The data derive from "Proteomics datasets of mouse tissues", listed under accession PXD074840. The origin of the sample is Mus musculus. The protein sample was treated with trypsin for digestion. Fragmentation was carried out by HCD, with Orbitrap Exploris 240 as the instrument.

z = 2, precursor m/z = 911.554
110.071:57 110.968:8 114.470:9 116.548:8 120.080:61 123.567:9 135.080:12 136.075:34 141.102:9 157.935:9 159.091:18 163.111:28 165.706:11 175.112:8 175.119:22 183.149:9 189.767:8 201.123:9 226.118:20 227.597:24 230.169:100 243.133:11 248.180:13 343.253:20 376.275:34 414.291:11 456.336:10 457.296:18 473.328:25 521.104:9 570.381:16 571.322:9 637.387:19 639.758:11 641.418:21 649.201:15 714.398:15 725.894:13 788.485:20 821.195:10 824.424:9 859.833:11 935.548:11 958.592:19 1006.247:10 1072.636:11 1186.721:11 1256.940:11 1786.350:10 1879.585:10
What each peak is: 376.275 is y1 +K(tmt), 637.387 is y3 +FN, 935.548 is y6 +ANL, 343.253 is b1 +(tmt)-L, 457.296 is b2 +N, 570.381 is b3 +L, 641.418 is b4 +A, 788.485 is b5 +F, 958.592 is b7 +VA, 1072.636 is b8 +N, 120.080 is imm F, 230.169 is tag ion
Likeliest peptide: (tmt)-LNLAFVANLFNK(tmt)
Confidence: 99%
Chemical formula: C81[13C]8H142N18[15N]2O20 | Monoisotopic mass: 1821.0918 Da | Matched intensity: 40% | Cleavages seen: 10 of 11 | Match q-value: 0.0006 | From protein: Plastin-3 (Pls3, Q99K51) | Organism: Mus musculus | Neutral mass: 1821.093 Da | Residues whose order the peaks leave open: F10-N11